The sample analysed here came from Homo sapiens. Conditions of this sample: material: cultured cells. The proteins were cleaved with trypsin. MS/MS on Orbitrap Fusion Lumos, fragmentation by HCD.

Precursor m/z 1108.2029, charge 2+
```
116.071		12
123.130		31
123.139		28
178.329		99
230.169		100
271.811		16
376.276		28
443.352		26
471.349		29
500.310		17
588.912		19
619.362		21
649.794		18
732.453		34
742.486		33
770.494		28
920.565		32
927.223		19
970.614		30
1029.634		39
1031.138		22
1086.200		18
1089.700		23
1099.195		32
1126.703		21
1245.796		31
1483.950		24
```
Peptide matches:
* K(+229.16)IGLETVGVK(+229.16)INEK(+229.16): 90%
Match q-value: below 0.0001
Precursor neutral mass: 2214.391 Da
Matched peaks:
y1: 376.276
y3: 619.362
y4: 732.453
y5: 1089.700
y7: 1245.796
b2: 471.349
b5: 770.494
b7: 970.614
b9: 1126.703
b10: 1483.950
b10 2+: 742.486
b13 2+: 920.565
a2: 443.352
precursor-H2O 2+: 1099.195
cleaved tag: 230.169